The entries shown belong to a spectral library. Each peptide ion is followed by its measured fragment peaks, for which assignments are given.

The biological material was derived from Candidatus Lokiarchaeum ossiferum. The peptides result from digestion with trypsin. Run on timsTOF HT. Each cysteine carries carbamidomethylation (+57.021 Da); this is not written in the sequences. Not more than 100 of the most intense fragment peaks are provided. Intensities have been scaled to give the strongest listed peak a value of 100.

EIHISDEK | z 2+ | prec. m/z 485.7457
-----
209.054  10
215.142  29 (a_2)
222.122  9
227.138  7
240.130  14
249.156  7
252.149  7
258.141  12 (y_2-H2O)
258.149  16
267.142  7
276.143  6
276.152  67 (y_2)
336.199  7
355.678  15 (y_6-H2O++)
362.180  42 (b_3-H2O)
364.670  13
364.685  13 (y_6++)
380.186  15
380.196  7 (b_3)
381.198  8
398.930  10
402.196  11
421.222  14 (y_7++)
421.707  15
426.716  8
445.246  7
447.275  11
448.273  16
449.724  8
453.207  42 (HISD internal)
456.237  9
458.264  18
460.223  16
465.262  10
468.228  11
468.300  9
468.743  7
475.263  34 (b_4-H2O)
476.740  45 (precursor-H2O++)
476.753  10
477.230  8 (precursor-NH3++)
478.212  63 (y_4)
478.251  21
479.225  9
524.226  9
525.302  6
531.320  7
540.244  7
548.276  9
551.285  16
554.237  7
557.847  7
562.295  9 (b_5-H2O)
569.297  8
571.327  10
574.294  22
576.251  7
580.301  14 (b_5)
582.254  8
584.285  6
590.398  7
591.287  14
591.299  100 (y_5)
596.275  6
600.308  12
616.334  6
644.406  7
647.310  7
659.313  15
659.525  9
667.332  6
671.853  7
677.310  7
677.326  53 (b_6-H2O)
680.322  12
693.347  8
693.387  10
695.309  8
695.331  20 (b_6)
696.343  10
697.314  7
702.366  8
704.339  10
710.344  19 (y_6-H2O)
724.407  6
728.327  7
728.356  53 (y_6)
728.377  11
729.316  13
742.315  8
743.411  7
754.352  9
754.360  7
764.395  7
796.388  11
803.417  11
823.449  6
824.383  6 (b_7)
828.352  7
860.444  7
-----
Confidence: 0.99

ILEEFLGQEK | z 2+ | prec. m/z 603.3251
-----
167.917  5
227.175  3 (b_2)
259.142  3
261.082  5
276.153  5 (y_2)
289.185  4
302.112  16
312.191  4
315.107  5
320.125  4
328.172  6
339.192  3
360.154  4
365.151  3
386.201  5 (y_3-H2O)
390.207  5
398.241  4
406.162  5 (EEF internal)
431.249  4
433.223  3
434.152  3
436.193  6
446.233  4
446.717  3
452.721  3
453.224  5
461.212  4
461.236  32 (y_4)
465.202  4
474.719  13
474.731  4
481.231  4 (y_8-H2O++)
481.719  4 (y_8-NH3++)
495.274  8
495.764  4
503.292  4
508.149  3
516.750  4
546.299  3
547.289  3
548.255  5
549.276  20
568.669  3
574.282  4
574.315  5 (y_5)
574.328  17
575.284  5
575.294  3
575.325  11
594.317  6 (precursor-H2O++)
621.335  9
632.332  6 (b_5)
664.290  3
664.304  21
670.345  4
672.382  4
676.864  6
678.341  4
681.287  3
688.098  5
701.315  3
707.336  4
707.377  3
716.285  4
720.914  5
721.369  3
721.386  31 (y_6)
722.402  4
727.386  4
757.332  3
769.375  3
770.955  5
777.372  7
777.393  72
802.440  3 (b_7)
832.429  4 (y_7-H2O)
834.423  3
850.425  36 (y_7)
851.393  4
855.409  4
873.849  5
890.471  41
904.435  4
918.927  4
921.459  3
945.568  3
948.431  4
948.444  8
961.457  15 (y_8-H2O)
962.428  3 (y_8-NH3)
978.474  7
979.442  6
979.474  100 (y_8)
979.501  10
1021.512  5
1021.534  7
1092.515  5
1092.532  6
1092.558  37 (y_9)
1094.569  6
-----
Confidence: 0.99